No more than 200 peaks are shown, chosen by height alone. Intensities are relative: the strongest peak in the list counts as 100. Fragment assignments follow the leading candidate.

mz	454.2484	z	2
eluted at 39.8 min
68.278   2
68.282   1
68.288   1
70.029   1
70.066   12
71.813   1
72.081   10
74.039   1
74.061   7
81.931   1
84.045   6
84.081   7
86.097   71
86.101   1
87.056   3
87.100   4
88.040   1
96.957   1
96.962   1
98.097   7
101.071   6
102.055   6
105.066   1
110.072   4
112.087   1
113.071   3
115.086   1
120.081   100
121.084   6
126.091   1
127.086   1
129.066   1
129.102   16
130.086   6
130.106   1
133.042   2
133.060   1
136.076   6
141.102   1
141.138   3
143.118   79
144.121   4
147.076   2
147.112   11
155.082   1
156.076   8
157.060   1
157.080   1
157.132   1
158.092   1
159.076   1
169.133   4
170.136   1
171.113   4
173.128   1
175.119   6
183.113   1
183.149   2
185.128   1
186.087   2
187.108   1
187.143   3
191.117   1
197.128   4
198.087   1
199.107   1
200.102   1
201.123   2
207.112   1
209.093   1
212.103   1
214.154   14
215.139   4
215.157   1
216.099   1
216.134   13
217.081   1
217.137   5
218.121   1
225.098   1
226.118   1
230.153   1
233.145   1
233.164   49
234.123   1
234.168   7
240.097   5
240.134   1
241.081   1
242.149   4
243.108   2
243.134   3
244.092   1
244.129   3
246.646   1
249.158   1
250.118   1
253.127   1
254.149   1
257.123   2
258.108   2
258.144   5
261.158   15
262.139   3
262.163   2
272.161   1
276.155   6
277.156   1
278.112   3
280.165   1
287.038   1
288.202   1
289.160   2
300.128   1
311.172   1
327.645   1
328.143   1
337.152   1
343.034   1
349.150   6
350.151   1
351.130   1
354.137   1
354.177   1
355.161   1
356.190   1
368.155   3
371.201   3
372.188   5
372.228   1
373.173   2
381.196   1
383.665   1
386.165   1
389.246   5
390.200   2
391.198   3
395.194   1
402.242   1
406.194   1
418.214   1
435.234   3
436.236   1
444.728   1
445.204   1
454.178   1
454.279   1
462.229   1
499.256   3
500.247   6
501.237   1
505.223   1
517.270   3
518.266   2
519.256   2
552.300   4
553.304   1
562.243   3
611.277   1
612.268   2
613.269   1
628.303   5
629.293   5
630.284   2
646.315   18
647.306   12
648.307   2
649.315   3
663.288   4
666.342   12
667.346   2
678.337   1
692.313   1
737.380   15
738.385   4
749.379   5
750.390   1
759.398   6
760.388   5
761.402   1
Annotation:
m/z 84.045: Imm-E-H2O
m/z 84.081: Imm-K-NH3
m/z 86.097: Imm-L/I
m/z 87.056: Imm-N
m/z 87.100: Imm-L/I 13C
m/z 102.055: Imm-E
m/z 129.102: y1-H2O
m/z 130.086: y1-NH3
m/z 130.106: y1-H2O 13C
m/z 136.076: Imm-Y
m/z 143.118: a1
m/z 144.121: a1 13C
m/z 147.112: y1
m/z 171.113: b1
m/z 214.154: a2
m/z 215.157: a2 13C
m/z 242.149: b2
m/z 258.144: y2-H2O
m/z 276.155: y2
m/z 277.156: y2 13C
m/z 349.150: ANY internal
m/z 350.151: ANY internal 13C
m/z 356.190: b3
m/z 391.198: NYL internal
m/z 406.194: YLE internal
m/z 519.256: b4
m/z 552.300: y4
m/z 553.304: y4 13C
m/z 649.315: y5-NH3
m/z 666.342: y5
m/z 667.346: y5 13C
m/z 737.380: y6
m/z 738.385: y6 13C
Possible identities: {"(+57.02)-LANYLEK": "likely, 75%"}
Measured neutral mass: 906.482 Da

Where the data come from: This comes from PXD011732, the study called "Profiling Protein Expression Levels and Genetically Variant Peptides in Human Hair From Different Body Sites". The origin of the sample is Homo sapiens. Protein digestion was performed with trypsin. These are HCD spectra acquired on Q Exactive.